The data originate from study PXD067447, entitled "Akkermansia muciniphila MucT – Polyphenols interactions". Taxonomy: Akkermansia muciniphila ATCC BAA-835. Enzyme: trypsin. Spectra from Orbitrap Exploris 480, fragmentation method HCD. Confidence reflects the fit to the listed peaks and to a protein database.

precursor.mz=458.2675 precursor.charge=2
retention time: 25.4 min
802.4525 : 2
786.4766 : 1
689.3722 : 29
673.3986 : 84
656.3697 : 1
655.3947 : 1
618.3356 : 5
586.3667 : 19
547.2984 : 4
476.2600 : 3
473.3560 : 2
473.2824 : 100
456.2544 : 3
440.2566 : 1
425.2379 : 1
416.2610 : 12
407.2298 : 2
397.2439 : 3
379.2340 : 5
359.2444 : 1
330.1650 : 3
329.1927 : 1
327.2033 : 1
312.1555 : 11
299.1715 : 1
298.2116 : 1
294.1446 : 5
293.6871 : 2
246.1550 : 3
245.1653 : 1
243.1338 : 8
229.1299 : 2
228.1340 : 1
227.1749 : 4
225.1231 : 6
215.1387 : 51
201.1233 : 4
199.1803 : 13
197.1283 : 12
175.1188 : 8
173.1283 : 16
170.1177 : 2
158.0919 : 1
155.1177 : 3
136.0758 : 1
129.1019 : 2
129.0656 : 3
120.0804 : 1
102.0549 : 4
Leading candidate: EISIGGLAR
Est. probability: 99%
PTMs: none; Mass error: +2.1 ppm; Bond coverage: 7 of 8; Protein: GDP-L-fucose synthase (fcl, B2URI8); Location: 291-299; Measured neutral mass: 914.520 Da; Order taken from the database: G6-L7
Matched peaks: y1 (175.12), y2 (246.16), y4 (416.26), y5 (473.28), y6 (586.37), y6(2+) (293.69), y7 (673.40), y8 (786.48), b2 (243.13), b3 (330.17), y1-NH3 (158.09), y2-NH3 (229.13), y5-NH3 (456.25), y7-H2O (655.39), y7-NH3 (656.37), b2-H2O (225.12), b3-H2O (312.16), b4-H2O (425.24), a1 (102.05), a2 (215.14), IS-CO internal (173.13), IS internal (201.12), IGG internal (228.13), GGLA internal (299.17)
Probably mixed in: LIAAAFGPR, 2+, precursor 458.27. Ions: b2 (227.17), b3 (298.21), y3 (329.19), y4 (476.26), y5 (547.30), y6 (618.34), y7 (689.37), y8 (802.45)